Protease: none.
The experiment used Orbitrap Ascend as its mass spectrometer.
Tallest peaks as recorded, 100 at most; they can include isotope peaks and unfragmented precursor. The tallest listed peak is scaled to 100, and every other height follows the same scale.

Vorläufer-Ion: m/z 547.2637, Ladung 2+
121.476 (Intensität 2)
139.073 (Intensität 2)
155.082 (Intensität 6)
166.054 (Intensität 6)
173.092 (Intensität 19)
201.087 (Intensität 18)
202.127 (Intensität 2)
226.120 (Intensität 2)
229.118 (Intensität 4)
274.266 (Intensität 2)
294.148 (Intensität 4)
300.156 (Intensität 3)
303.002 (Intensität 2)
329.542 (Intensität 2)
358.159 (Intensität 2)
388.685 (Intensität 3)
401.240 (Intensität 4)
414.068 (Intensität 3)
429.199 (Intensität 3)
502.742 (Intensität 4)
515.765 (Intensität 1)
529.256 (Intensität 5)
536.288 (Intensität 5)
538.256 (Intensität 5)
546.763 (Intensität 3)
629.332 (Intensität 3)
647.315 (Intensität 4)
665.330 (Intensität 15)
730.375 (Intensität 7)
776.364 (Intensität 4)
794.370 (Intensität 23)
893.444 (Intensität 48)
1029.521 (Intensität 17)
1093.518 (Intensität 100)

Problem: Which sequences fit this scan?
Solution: AEVEENKKM[+15.9949]
Estimated probability: 0.99

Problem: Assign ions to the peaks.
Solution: 166.054 y(1), 294.148 y(2), 536.288 y(4), 665.330 y(5), 794.370 y(6), 893.444 y(7), 201.087 b(2), 300.156 b(3), 429.199 b(4), 647.315 y(5)-H2O, 730.375 y(6)-CH4SO, 776.364 y(6)-H2O, 388.685 y(6)-H2O++, 502.742 y(8)-H2O++, 173.092 a(2), 538.256 p-H2O++, 1093.518 p, 229.118 internal EV

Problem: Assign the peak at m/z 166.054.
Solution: m/z 166.054 = y(1); the last residue (M), charge 1+.

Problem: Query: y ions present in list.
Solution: y1, y2, y4, y5, y6 and y7.

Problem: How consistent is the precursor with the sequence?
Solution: theoretical_mz=547.2633; error=+0.7 ppm.

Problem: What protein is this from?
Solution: Chromodomain-helicase-DNA-binding protein 4 (CHD4, Q14839), residues 1522 to 1530.